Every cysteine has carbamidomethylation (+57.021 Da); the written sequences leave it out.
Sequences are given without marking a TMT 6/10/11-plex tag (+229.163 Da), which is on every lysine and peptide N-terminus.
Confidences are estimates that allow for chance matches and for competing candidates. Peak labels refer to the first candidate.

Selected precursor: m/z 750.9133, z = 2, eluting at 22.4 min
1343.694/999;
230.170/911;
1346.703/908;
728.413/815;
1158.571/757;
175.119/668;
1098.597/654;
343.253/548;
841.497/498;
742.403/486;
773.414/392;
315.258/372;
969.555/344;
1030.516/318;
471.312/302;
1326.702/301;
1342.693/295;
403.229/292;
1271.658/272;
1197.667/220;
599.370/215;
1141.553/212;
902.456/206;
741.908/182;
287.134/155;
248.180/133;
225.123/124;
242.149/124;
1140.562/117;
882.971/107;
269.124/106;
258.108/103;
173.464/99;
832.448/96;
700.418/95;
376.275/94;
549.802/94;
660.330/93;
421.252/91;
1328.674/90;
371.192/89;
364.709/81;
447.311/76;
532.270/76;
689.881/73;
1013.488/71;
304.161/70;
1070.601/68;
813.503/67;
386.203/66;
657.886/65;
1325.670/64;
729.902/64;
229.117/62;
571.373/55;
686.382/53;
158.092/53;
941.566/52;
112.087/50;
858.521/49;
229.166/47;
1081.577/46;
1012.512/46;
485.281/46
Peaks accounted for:
230.17 intact tag
728.41 b4
1158.57 y9
175.12 y1
1098.60 b7
343.25 b1
841.50 b5
742.40 precursor-NH3^2
773.41 y6
315.26 a1
969.56 b6
1030.52 y8
471.31 b2
1326.70 b9
403.23 y3
1197.67 b8
599.37 b3
1141.55 y9-NH3
902.46 y7
741.91 precursor-H2O^2
287.13 y2-NH3
242.15 int. LQ
1140.56 y9-H2O
258.11 int. QE
700.42 a4
660.33 y5
371.19 int. QEL
532.27 y4
1013.49 y8-NH3
304.16 y2
1070.60 a7
813.50 a5
386.20 y3-NH3
229.12 int. EV
571.37 a3
158.09 y1-NH3
941.57 a6
112.09 imm(R-NH3)
1081.58 b7-NH3
1012.51 y8-H2O
Leading candidate: IQQELQEVER
P(correct): 0.99
Molecular formula: C61[13C]4H110N17[15N]O22
Explained intensity: 71%
Bonds covered: 9 of 9
Protein: t-SNARE coiled-coil homology domain-containing protein (CTHT_0048070, G0SAW9)

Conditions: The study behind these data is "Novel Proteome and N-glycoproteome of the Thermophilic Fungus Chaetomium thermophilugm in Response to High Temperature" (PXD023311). Sample species: Thermochaetoides thermophila. Sample conditions: strain: CGMCC 3.17990; material: mycelium; medium: CCM medium; time: 3 days growth; temperature: 30, 50 and 55 °C mixed in one TMT set; fraction: 2. Digestion: trypsin. MS instrument: Q Exactive Plus | fragmentation: HCD.